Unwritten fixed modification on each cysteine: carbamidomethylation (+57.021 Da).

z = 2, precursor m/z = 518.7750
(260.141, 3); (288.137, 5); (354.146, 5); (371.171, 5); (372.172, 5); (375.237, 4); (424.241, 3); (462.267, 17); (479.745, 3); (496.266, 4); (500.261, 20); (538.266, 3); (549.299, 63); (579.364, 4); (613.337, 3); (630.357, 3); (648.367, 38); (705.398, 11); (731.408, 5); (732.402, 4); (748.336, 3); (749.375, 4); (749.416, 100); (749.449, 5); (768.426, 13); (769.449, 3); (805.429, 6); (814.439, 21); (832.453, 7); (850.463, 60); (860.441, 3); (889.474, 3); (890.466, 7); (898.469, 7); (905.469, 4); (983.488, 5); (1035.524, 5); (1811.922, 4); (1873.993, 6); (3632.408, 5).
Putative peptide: WTTVSSLSR, 0.99
Molecular formula: C45H73N13O15
Share of listed intensity explained: 65%
Cleavages seen: 6 of 8
Measured neutral mass: 1035.535 Da
Annotated peaks: {"a2": 260.14, "b2": 288.14, "b3-H2O": 371.17, "y3": 375.24, "y4": 462.27, "y5": 549.30, "y6-H2O": 630.36, "y6": 648.37, "y7-H2O": 731.41, "y7": 749.42, "y8-H2O": 832.45, "y8": 850.46}

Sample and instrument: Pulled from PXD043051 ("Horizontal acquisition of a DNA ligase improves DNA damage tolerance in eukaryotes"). Sample organism: Adineta vaga. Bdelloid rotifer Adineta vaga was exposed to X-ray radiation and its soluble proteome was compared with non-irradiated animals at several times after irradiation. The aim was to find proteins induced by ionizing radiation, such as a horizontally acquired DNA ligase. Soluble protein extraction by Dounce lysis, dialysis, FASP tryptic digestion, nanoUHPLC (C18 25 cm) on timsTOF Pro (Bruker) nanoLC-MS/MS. Experimental condition: material: whole animal soluble protein extract. The digest was prepared with trypsin. Spectra were acquired on timsTOF Pro.